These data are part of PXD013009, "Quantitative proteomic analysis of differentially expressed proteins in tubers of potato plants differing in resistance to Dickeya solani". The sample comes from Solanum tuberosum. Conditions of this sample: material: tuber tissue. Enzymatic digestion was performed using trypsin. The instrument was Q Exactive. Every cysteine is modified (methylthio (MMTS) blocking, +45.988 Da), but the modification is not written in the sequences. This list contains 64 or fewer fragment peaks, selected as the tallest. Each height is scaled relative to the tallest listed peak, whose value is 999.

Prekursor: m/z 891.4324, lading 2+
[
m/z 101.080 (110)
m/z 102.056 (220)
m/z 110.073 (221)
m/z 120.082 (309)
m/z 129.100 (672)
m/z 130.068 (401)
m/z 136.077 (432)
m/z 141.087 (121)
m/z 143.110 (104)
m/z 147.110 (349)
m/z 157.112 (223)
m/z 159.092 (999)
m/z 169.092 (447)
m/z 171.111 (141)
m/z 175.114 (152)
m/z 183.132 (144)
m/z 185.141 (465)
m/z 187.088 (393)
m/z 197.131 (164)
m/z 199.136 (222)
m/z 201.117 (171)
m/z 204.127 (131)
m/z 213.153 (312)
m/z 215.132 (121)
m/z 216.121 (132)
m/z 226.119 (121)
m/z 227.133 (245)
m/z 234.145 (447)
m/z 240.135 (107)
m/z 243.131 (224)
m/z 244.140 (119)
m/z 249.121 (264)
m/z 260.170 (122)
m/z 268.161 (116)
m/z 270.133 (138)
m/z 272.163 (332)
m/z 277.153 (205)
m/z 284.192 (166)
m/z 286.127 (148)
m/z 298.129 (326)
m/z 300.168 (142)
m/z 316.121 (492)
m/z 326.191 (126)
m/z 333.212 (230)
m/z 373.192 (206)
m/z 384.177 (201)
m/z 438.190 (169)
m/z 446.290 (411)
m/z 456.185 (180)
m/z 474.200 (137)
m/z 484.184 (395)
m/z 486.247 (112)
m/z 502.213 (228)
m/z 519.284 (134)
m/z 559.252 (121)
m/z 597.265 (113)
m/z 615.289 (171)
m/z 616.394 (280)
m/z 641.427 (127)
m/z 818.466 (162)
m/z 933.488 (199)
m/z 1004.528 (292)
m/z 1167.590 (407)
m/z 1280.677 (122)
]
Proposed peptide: EGEWLYADSDGILVSK [high, 99%]
Molecular formula: C80H120N18O28; Theoretical neutral mass: 1780.8519 Da; Precursor mass error: -1.0 ppm; Bond coverage: 10 of 15; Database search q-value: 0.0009; Measured neutral mass: 1780.850 Da; Order not shown by the fragments: E1-W4, S9-D10, G11-I12
What each peak is: [(102.056, "a1"), (136.077, "Y immonium"), (147.110, "y1"), (159.092, "W immonium"), (234.145, "y2"), (333.212, "y3"), (446.290, "y4"), (484.184, "b4-H2O"), (597.265, "b5-H2O"), (615.289, "b5"), (616.394, "y6"), (818.466, "y8"), (933.488, "y9"), (1004.528, "y10"), (1167.590, "y11"), (1280.677, "y12")]